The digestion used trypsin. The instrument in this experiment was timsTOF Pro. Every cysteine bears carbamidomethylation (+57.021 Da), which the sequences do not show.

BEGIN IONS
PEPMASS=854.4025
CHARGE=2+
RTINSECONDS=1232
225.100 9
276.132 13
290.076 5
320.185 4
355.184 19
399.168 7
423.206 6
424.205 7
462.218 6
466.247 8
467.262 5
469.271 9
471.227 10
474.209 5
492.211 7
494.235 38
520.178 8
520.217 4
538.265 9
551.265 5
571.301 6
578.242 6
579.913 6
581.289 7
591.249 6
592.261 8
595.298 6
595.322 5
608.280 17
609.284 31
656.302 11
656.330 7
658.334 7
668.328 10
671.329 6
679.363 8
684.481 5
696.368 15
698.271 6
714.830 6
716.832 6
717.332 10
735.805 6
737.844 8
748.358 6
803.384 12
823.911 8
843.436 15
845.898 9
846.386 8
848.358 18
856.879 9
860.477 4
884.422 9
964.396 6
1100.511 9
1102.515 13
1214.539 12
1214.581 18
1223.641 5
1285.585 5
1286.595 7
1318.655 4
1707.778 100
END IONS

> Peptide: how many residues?
The peptide is 15 residues long.

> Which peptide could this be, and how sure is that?
GAFFANPCFTQIHPT (near certain, 99%)

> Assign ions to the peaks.
* 467.26 = y4
* 595.32 = y5
* 696.37 = y6
* 843.44 = y7
* 1100.51 = y9
* 1214.58 = y10
* 1285.59 = y11
* 716.83 = y12(2+)
* 276.13 = b3
* 423.21 = b4
* 494.24 = b5
* 608.28 = b6
* 591.25 = b6-NH3
* 737.84 = b13-NH3(2+)
* 466.25 = a5
* 845.90 = parent-NH3(2+)
* 717.33 = y12(2+)+i
* 1286.60 = y11+i

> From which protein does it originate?
succinate dehydrogenase (Amuc_0985, B2UQS9), residues 262 to 276.

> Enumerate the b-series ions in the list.
b3, b4, b5 and b6.

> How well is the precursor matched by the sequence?
Error +1.7 ppm vs. calculated m/z 854.4010.

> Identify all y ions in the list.
y4, y5, y6, y7, y9, y10, y11 and y12.